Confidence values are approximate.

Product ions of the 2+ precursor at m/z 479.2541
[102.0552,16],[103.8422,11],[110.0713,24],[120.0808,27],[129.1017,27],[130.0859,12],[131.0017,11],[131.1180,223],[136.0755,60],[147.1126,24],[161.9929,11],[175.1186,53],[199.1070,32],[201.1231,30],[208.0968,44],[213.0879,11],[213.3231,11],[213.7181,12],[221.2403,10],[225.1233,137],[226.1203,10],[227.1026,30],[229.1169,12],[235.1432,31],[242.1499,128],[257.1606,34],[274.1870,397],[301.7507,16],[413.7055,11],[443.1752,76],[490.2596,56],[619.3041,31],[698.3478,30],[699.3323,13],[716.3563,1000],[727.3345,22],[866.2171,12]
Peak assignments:
- 102.0552: immonium E
- 175.1186: y1
- 199.1070: internal-PE-CO
- 225.1233: b2-NH3
- 226.1203: internal-QP
- 227.1026: internal-PE
- 242.1499: b2
- 257.1606: y2-NH3
- 274.1870: y2
- 413.7055: y7-H2O++
- 443.1752: internal-PETD
- 490.2596: y4
- 619.3041: y5
- 698.3478: y6-H2O
- 699.3323: y6-NH3
- 716.3563: y6
Possible peptides:
1. IQPETDVR | 99%
PTMs: none | Mass error: +1.0 ppm | Share of listed intensity explained: 76% | Backbone bonds with an ion: 5 of 7 | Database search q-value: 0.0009 | Neutral mass: 956.494 Da | Order not shown by the fragments: I1-Q2, T5-D6

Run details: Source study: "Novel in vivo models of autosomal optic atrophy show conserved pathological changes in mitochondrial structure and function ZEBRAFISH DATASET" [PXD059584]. organism=Danio rerio. Recorded for this sample: material: larval heads. Enzyme used for proteolysis: trypsin. The instrument in this experiment was Q Exactive. Fragment m/z values are singly charged equivalents where a charge could be assigned, and as recorded otherwise.